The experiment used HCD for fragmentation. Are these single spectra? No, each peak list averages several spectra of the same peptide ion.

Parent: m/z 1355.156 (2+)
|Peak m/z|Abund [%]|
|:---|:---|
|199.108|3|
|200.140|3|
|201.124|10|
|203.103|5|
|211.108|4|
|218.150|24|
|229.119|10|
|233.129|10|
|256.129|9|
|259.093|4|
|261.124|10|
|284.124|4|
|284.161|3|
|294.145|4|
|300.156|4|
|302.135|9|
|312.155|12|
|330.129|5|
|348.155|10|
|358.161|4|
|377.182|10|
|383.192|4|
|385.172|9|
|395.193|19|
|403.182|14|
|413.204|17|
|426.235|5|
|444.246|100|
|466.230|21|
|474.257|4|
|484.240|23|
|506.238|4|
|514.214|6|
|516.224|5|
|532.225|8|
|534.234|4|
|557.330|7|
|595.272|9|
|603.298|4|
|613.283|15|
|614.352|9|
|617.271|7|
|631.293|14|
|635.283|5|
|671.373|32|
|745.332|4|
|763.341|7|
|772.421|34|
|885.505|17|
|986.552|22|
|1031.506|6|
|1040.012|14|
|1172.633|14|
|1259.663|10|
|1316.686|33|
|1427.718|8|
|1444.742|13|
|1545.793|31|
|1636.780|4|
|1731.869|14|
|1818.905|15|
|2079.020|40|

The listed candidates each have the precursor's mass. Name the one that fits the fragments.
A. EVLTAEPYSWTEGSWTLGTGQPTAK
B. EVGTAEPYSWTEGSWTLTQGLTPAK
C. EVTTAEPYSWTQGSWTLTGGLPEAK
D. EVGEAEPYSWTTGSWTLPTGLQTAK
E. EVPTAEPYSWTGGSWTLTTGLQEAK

C fits best.

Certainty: 99%
Interpreted peaks:
200.14: y2-H2O
201.12: a2
203.10: internal-TT
211.11: b2-H2O
218.15: y2
229.12: b2
233.13: internal-PY-CO
261.12: internal-PY
284.12: internal-TAE-H2O
302.14: internal-TAE
312.16: b3-H2O
348.16: internal-PYS
403.18: internal-TTAE
413.20: b4-H2O
426.24: y4-H2O
444.25: y4
484.24: b5-H2O
534.23: internal-PYSW
557.33: y5
603.30: a6
613.28: b6-H2O
614.35: y6
631.29: b6
635.28: internal-PYSWT
671.37: y7
763.34: internal-PYSWTQ
772.42: y8
885.51: y9
986.55: y10
1031.51: y19-NH3(2+)
1040.01: y19(2+)
1172.63: y11
1259.66: y12
1316.69: y13
1427.72: y14-NH3
1444.74: y14
1545.79: y15
1731.87: y16
1818.91: y17
2079.02: y19